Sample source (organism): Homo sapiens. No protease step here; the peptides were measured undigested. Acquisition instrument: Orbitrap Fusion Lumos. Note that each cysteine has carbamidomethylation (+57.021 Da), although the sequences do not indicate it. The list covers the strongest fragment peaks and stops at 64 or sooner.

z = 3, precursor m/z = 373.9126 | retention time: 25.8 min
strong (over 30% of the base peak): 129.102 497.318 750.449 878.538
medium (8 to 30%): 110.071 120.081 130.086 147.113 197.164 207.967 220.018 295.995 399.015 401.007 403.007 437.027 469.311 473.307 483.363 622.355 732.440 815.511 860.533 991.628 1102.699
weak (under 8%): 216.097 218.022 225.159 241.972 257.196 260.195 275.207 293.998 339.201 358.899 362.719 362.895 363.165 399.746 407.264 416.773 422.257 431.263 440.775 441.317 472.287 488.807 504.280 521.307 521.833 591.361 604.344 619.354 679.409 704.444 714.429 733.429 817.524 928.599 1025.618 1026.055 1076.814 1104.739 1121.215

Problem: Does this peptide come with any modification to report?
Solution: No reportable modification.

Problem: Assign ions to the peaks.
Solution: 147.113 y_1 +K, 260.195 y_2 +L, 407.264 y_3 +F, 521.307 y_4 +N, 622.355 y_5 +T, 750.449 y_6 +K, 878.538 y_7 +K, 991.628 y_8 +I, 860.533 b_7, 129.102 y_1-H2O, 130.086 y_1-NH3, 504.280 y_4-NH3, 604.344 y_5-H2O, 732.440 y_6-H2O, 733.429 y_6-NH3, 431.263 y_7-NH3^2+, 225.159 b_2-NH3, 422.257 b_7-NH3^2+, 363.165 internal-TNF, 472.287 internal-KKTN, 120.081 imm(F)

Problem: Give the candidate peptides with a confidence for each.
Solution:
1. KIKKTNFLK: confident, 99%

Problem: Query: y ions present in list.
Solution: y1, y2, y3, y4, y5, y6, y7 and y8.